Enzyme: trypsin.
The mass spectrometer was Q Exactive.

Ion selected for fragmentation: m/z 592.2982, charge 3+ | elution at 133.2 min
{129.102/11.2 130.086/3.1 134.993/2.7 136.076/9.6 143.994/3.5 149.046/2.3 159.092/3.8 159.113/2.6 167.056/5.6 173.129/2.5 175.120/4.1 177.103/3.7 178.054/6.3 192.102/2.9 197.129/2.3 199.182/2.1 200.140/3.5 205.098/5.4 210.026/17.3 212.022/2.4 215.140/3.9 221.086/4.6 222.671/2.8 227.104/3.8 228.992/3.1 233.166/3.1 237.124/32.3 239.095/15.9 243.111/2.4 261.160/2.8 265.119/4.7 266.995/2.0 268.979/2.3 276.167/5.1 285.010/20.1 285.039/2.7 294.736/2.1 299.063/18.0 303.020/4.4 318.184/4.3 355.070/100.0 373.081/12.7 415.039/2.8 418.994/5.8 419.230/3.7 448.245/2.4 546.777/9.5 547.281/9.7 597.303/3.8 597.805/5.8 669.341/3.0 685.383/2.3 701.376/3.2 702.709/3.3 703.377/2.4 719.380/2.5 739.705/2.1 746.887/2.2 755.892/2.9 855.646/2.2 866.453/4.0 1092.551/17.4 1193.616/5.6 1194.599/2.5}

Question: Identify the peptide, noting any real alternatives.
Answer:
  TYGFLTPEFWKETR - 99%

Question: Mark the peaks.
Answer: imm. Y = 136.08 | imm. W = 159.09 | y1 = 175.12 | a2 = 237.12 | b2 = 265.12 | y2 = 276.17 | int GFL = 318.18 | int GFLT = 419.23 | y8^2+ = 546.78 | y8^2+ isotope = 547.28 | y9^2+ = 597.30 | y5-H2O = 701.38 | y5 = 719.38 | y12-H2O^2+ = 746.89 | y12^2+ = 755.89 | y6 = 866.45 | y8 = 1092.55

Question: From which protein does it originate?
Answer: Small ribosomal subunit protein uS5y/uS5u/uS5v (RPS2B, Q93VB8), residues 240 to 253; number of other genes with the same peptide: 13.